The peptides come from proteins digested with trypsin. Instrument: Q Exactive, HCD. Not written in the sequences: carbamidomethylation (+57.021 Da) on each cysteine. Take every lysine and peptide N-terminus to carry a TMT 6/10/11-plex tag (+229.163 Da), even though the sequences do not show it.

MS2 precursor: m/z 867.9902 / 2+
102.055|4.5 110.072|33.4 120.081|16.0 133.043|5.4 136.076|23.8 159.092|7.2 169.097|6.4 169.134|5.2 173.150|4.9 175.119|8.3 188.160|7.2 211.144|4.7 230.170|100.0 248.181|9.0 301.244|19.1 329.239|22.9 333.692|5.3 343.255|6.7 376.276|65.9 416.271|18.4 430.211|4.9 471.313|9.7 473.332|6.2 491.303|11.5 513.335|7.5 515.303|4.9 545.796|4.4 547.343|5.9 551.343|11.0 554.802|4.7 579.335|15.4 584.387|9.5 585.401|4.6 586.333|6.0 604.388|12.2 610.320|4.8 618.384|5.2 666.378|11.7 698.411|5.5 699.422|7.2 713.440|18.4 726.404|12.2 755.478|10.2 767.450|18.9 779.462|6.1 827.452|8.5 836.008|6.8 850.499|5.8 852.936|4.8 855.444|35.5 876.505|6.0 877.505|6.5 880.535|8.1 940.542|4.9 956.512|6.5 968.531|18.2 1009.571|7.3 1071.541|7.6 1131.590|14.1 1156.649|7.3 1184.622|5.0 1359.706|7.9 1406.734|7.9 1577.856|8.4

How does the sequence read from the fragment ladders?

For precursor m/z 867.9902 and charge 2+: neutral mass 1733.966 Da.

The y series goes from the C-terminus, and its starting value is water plus a proton (19.018):
y1 376.276: +357.258 = K(+229.16)
y2 491.303: +115.027 = D
y3 604.388: +113.085 = L/I
y4 767.450: +163.062 = Y
y5 880.535: +113.085 = L/I
y6 1009.571: +129.036 = E
y7 1156.649: +147.078 = F
y9 1406.734: +250.085 = possibly S + Y
MH+ - last y ion: 328.24 = V with the terminal +229.16

b-ion series, N-terminus onward, starting at 1.007 (a proton):
b1 329.239: +328.232 = V with the terminal +229.16
b2 416.271: +87.032 = S
b3 579.335: +163.064 = Y
b4 726.404: +147.069 = F
b5 855.444: +129.040 = E
b6 968.531: +113.087 = L/I
b7 1131.590: +163.059 = Y
b9 1359.706: +228.116 = possibly D + L/I, or E + V
Gap from the last b ion to MH+ - H2O: 357.26 = K(+229.16)

For the matched peptide, VSYFEIYLDK, the calculated mass is 1733.965 Da. The mass differences alone cannot distinguish L from I.

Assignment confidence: confident, 99%
Peaks accounted for: 376.276 (y1), 491.303 (y2), 604.388 (y3), 767.450 (y4), 880.535 (y5), 1009.571 (y6), 1156.649 (y7), 1406.734 (y9), 329.239 (b1), 416.271 (b2), 579.335 (b3), 726.404 (b4), 855.444 (b5), 968.531 (b6), 1131.590 (b7), 1359.706 (b9), 301.244 (a1), 551.343 (a3), 698.411 (a4), 827.452 (a5), 102.055 (imm(E)), 120.081 (imm(F)), 136.076 (imm(Y)), 230.170 (cleaved tag)